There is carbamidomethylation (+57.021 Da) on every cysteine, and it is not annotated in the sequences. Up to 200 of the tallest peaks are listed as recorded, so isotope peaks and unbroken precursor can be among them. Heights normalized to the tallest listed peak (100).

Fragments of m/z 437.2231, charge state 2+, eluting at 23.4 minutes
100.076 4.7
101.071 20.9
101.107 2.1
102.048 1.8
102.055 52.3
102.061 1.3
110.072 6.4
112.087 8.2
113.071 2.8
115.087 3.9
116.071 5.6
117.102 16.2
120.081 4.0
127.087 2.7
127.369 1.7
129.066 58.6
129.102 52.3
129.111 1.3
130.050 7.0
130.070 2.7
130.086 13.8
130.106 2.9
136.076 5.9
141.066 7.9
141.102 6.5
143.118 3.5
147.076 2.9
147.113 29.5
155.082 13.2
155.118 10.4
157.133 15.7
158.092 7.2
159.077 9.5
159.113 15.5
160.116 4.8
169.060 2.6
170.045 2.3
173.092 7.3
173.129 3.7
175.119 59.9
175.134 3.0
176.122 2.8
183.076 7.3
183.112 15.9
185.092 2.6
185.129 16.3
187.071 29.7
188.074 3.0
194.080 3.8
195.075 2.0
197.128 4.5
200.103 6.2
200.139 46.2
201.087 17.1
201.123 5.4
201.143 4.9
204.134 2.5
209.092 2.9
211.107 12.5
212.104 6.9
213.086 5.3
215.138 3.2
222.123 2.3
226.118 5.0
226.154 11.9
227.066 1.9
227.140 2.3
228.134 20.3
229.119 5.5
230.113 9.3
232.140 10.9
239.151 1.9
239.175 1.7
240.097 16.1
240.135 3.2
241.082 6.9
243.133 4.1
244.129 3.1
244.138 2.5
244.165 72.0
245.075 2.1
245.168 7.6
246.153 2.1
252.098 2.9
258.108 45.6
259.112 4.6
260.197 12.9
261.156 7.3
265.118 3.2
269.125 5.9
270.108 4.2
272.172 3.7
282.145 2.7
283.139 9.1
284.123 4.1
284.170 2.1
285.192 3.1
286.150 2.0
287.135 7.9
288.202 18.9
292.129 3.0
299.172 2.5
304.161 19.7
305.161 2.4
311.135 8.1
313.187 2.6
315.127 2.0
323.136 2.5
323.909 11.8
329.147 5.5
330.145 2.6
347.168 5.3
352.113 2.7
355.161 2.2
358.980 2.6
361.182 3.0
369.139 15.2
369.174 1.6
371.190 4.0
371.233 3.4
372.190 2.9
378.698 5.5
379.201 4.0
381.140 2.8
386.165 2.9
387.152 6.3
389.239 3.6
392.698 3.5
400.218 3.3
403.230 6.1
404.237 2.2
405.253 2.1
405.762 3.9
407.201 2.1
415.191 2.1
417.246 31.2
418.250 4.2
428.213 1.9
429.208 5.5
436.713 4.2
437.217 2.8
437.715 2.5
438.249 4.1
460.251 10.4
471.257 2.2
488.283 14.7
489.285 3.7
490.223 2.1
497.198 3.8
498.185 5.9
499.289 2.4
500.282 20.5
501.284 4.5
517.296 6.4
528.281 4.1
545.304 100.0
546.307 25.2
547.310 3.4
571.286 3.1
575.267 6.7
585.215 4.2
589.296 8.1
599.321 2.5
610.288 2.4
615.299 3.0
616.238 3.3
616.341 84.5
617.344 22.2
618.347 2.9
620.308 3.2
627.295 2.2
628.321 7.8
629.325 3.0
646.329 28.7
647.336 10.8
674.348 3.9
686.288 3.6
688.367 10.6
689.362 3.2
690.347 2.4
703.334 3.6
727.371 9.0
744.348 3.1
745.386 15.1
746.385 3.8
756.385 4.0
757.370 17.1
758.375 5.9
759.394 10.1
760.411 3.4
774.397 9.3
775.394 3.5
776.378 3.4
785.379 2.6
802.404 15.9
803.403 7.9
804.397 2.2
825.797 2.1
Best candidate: AGEAGAIER (0.99)
Modifications: none
Molecular formula: C35H60N12O14
Error: -4.1 ppm
Cleavages seen: 8 of 8
Precursor neutral mass: 872.432 Da
Order not shown by the fragments: none
Ions assigned: 101.071 a2, 102.055 immonium E, 112.087 immonium R-NH3, 129.066 b2, 158.092 y1-NH3, 175.119 y1, 176.122 y1 13C, 200.103 int AGA, 230.113 a3, 240.097 b3-H2O, 258.108 b3, 259.112 b3 13C, 286.150 y2-H2O, 287.135 y2-NH3, 304.161 y2, 311.135 b4-H2O, 313.187 int AGAI, 329.147 b4, 371.190 int GAIE, 386.165 b5, 392.698 y8-H2O(2+), 400.218 y3-NH3, 417.246 y3, 418.250 y3 13C, 471.257 y4-NH3, 488.283 y4, 489.285 y4 13C, 528.281 y5-NH3, 545.304 y5, 546.307 y5 13C, 547.310 y5 13C2, 616.341 y6, 617.344 y6 13C, 618.347 y6 13C2, 727.371 y7-H2O, 745.386 y7, 746.385 y7 13C, 785.379 y8-NH3, 802.404 y8, 803.403 y8 13C

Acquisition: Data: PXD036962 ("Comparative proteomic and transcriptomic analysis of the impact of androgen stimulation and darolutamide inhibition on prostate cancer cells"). The sample analysed here came from Homo sapiens. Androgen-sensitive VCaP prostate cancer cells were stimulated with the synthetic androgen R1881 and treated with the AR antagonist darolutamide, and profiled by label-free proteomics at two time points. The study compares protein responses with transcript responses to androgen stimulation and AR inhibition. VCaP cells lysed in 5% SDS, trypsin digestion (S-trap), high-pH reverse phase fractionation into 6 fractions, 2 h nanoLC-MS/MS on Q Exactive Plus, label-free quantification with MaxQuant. Sample conditions: strain: VCaP; material: prostate cancer cell line. Digested with trypsin. Instrument: Q Exactive Plus; fragmentation: HCD.